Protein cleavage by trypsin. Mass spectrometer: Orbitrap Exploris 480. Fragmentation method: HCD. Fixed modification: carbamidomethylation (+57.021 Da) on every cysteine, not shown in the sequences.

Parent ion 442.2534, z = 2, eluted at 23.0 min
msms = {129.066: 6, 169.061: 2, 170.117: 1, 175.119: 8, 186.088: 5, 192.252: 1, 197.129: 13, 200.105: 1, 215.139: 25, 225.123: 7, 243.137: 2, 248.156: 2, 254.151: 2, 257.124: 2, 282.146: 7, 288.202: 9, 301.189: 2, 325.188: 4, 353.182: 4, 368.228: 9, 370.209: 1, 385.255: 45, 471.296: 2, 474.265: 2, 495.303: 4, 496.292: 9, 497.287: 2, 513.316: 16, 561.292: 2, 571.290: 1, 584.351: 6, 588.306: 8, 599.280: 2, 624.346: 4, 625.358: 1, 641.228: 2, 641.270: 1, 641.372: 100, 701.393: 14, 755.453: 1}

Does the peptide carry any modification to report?
Modifications to report: none.

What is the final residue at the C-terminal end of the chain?
R (arginine).

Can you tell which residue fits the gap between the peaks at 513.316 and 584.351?
The gap amounts to 71.035; the matching residue is alanine (A) at residue mass 71.037.

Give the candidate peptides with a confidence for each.
EIGAQPLR
Reliability: 0.99

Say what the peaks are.
y1 (175.12), y2 (288.20), y3 (385.26), y4 (513.32), y5 (584.35), y6 (641.37), b2 (243.14), y3-NH3 (368.23), y4-H2O (495.30), y4-NH3 (496.29), y6-NH3 (624.35), b2-H2O (225.12), b3-H2O (282.15), b4-H2O (353.18), a2 (215.14), internal GA (129.07), internal GAQ (257.12), internal IGAQ (370.21)

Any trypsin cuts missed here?
It has none.

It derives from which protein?
TBC1 domain family, member 19 (Tbc1d19, A6IJF4), residues 435 to 442.